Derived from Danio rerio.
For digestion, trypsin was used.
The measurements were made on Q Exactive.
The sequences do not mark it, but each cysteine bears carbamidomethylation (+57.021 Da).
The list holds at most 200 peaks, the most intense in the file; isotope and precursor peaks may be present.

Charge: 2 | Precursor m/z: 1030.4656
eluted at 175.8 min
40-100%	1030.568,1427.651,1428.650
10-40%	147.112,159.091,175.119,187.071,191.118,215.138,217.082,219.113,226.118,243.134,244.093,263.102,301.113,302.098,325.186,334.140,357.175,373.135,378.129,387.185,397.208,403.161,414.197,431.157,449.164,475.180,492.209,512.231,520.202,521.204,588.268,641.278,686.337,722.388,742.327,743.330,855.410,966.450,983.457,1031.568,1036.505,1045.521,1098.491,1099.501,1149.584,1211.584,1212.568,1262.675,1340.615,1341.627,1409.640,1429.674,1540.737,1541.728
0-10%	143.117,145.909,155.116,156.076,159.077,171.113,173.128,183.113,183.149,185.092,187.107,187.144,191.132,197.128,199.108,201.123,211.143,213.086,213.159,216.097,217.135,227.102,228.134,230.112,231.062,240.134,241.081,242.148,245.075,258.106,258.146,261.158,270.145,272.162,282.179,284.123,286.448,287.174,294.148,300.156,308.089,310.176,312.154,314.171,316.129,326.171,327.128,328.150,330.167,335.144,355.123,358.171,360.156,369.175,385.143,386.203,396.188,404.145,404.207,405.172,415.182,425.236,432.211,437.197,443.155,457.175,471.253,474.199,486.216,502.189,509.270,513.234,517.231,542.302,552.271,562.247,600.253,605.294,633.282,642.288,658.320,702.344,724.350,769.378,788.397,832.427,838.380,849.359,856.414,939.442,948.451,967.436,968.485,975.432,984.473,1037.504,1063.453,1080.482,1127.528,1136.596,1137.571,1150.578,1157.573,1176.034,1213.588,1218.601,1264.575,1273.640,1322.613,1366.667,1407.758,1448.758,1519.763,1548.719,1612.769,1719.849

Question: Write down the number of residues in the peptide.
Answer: Peptide length = 18 residues.

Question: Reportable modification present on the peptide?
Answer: Negative.

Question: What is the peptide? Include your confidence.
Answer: AFDDAISELDQLTEDSYK (probable)

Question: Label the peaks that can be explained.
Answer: y1 147.112; internal-DA-CO 159.077; internal-IS-CO 173.128; internal-IS-H2O 183.113; internal-DA 187.071; internal-LT-CO 187.144; a2 191.118; internal-LT-H2O 197.128; internal-IS 201.123; internal-LT 215.138; internal-DQ-CO 216.097; internal-SE 217.082; b2 219.113; internal-DD 231.062; internal-QL 242.148; internal-EL 243.134; internal-DQ 244.093; internal-ED 245.075; internal-FD 263.102; internal-AIS 272.162; internal-DAI 300.156; internal-DDA 302.098; y2 310.176; internal-ISE-H2O 312.154; b3-H2O 316.129; internal-ISE 330.167; b3 334.140; b3 isotope 335.144; internal-LDQ 357.175; internal-FDD 378.129; internal-DAIS 387.185; y3 397.208; internal-DDAI 415.182; b4-H2O 431.157; b4 449.164; internal-ELDQ 486.216; a5 492.209; b5-H2O 502.189; y4 512.231; y4 isotope 513.234; b5 520.202; b5 isotope 521.204; a6 605.294; b6 633.282; y5 641.278; y6 742.327; y6 isotope 743.330; y7-NH3 838.380; b8 849.359; y7 855.410; y7 isotope 856.414; y8-NH3 966.450; y8 983.457; y9-H2O 1080.482; y9 1098.491; y9 isotope 1099.501; y10 1211.584; y11-H2O 1322.613; y11 1340.615; y11 isotope 1341.627; y12-H2O 1409.640; y12 1427.651; y12 isotope 1428.650; y13 1540.737; y13 isotope 1541.728; b14 1548.719

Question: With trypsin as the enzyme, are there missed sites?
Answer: The peptide contains none.